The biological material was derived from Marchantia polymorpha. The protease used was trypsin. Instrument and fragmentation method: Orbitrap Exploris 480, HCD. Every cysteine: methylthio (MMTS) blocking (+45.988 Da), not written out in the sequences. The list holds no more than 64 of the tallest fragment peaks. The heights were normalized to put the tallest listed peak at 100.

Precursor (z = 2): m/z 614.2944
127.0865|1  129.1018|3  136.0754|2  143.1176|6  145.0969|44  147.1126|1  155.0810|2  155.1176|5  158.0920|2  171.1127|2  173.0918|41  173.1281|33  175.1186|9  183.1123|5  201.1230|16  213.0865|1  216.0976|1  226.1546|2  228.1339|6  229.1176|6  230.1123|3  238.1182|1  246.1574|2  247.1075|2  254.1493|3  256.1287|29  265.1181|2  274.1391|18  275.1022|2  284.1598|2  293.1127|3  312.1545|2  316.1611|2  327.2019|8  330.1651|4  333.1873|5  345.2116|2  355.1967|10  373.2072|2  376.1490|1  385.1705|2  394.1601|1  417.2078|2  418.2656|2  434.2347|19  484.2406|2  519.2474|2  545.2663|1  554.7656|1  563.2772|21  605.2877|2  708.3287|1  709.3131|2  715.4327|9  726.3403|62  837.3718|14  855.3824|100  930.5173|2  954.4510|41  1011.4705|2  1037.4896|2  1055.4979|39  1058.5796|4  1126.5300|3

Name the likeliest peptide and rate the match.
TATVEYETSAR
Confidence in the match: almost certain, 99%

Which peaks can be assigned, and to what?
136.0754	Imm-Y
145.0969	a2
155.0810	b2-H2O
158.0920	y1-NH3
173.0918	b2
173.1281	TV-CO internal
175.1186	y1
183.1123	TV-H2O internal
201.1230	TV internal
229.1176	VE internal
246.1574	y2
256.1287	b3-H2O
265.1181	EY-CO internal
274.1391	b3
275.1022	EY-H2O internal
293.1127	EY internal
312.1545	TVE-H2O internal
316.1611	y3-NH3
330.1651	TVE internal
333.1873	y3
345.2116	a4
355.1967	b4-H2O
373.2072	b4
376.1490	YET-H2O internal
394.1601	YET internal
417.2078	y4-NH3
434.2347	y4
484.2406	b5-H2O
519.2474	y9-H2O²⁺
545.2663	y5-H2O
554.7656	y10-H2O²⁺
563.2772	y5
605.2877	parent-H2O²⁺
708.3287	y6-H2O
709.3131	y6-NH3
726.3403	y6
837.3718	y7-H2O
855.3824	y7
954.4510	y8
1037.4896	y9-H2O
1055.4979	y9
1126.5300	y10

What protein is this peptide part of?
Elongation factor Tu (AXG93_1052s1180, A0A176VVX8), residues 177 to 187 (shared; other genes: 1).

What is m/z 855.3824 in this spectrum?
The ion observed at m/z 855.3824 is y7. It represents the last 7 residues (EYETSAR), charge 1+.

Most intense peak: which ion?
The signal at m/z 855.3824 corresponds to y7, namely the last 7 residues (EYETSAR), charge 1+.